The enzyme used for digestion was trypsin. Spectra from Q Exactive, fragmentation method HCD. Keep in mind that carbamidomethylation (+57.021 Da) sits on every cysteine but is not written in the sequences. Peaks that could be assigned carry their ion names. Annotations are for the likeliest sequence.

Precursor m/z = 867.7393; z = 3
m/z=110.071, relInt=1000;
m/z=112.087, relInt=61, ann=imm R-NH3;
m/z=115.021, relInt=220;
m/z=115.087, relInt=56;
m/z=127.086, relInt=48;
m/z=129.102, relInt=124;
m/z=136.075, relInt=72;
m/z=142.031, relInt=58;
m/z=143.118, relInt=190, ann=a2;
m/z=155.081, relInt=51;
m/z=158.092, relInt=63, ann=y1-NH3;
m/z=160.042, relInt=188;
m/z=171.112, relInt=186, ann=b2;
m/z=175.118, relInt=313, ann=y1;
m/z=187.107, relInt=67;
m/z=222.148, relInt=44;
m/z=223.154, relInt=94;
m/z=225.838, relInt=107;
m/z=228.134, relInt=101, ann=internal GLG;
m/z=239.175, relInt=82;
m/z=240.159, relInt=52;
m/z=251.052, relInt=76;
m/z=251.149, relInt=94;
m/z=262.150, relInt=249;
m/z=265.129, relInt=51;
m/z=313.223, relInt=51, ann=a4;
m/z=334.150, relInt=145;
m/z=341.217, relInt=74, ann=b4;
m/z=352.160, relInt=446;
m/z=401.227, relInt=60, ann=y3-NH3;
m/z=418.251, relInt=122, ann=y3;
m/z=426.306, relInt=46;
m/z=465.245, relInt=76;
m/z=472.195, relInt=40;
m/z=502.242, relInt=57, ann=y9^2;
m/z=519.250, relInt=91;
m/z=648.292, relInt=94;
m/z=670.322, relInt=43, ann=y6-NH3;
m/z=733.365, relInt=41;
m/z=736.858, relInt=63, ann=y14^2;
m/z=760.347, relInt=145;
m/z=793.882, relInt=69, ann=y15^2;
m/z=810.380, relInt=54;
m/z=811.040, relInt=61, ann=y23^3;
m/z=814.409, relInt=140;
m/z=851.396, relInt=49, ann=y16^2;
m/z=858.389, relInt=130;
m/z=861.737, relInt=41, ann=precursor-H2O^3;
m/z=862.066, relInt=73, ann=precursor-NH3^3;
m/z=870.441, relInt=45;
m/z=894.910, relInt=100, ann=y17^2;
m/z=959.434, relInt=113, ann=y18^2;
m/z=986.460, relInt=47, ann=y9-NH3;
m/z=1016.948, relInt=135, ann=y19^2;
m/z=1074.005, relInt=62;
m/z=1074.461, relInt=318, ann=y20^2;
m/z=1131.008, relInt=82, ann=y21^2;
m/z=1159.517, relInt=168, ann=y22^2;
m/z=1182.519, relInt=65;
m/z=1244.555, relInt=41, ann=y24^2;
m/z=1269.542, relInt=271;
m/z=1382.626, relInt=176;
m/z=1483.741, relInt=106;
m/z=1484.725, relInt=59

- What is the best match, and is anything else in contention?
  {"LGLGLDDESN[+0.9840]NQQAAATQSPGDSRR": 0.90, "LGLGLDDESNN[+0.9840]QQAAATQSPGDSRR": 0.10}
Same sequence; the site is what is uncertain.